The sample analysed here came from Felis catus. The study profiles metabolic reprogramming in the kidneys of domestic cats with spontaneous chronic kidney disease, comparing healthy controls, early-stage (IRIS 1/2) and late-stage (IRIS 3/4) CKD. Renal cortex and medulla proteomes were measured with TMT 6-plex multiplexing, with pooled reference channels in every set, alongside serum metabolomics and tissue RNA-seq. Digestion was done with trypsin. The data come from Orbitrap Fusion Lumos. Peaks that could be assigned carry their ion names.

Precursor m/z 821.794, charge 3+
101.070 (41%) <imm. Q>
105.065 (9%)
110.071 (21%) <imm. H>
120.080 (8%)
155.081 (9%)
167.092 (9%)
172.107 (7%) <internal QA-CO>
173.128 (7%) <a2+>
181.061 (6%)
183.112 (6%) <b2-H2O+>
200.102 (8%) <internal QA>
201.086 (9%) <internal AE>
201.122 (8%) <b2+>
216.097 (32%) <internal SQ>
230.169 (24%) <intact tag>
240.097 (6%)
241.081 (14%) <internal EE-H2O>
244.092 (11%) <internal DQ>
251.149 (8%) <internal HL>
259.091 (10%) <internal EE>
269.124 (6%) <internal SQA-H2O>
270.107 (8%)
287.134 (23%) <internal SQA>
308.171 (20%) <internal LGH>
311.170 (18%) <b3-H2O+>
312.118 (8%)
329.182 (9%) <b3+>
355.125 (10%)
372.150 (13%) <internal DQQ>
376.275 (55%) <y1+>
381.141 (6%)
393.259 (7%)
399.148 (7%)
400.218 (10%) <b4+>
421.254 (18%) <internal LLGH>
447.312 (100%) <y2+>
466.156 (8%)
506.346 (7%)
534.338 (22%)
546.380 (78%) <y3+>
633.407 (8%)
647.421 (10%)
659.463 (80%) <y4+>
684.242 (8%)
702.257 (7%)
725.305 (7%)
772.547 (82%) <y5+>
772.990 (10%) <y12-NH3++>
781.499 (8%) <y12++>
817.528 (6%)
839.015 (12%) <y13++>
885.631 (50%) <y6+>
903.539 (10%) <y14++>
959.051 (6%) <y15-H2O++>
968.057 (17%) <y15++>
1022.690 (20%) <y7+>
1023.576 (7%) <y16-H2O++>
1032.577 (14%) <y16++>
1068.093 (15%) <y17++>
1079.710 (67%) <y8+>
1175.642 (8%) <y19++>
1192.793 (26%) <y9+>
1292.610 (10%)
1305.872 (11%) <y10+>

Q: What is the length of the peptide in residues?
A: 20 residues.

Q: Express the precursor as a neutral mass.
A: Computed: 2462.360 Da. Method: (m/z − 1.00728) × 3.

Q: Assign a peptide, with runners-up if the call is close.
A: ISQAEEEDQQLLGHLLLVAK(+229.16)
Estimated confidence: 99%

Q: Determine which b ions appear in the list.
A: b2, b3 and b4.

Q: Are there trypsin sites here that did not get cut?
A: There are none.

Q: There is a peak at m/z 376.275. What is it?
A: The peak at m/z 376.275 is the ion y1+, which here means the last residue (K), charge 1+.

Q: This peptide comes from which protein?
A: HIT domain-containing protein (SPAG8, A0ABI7X542), residues 132 to 151.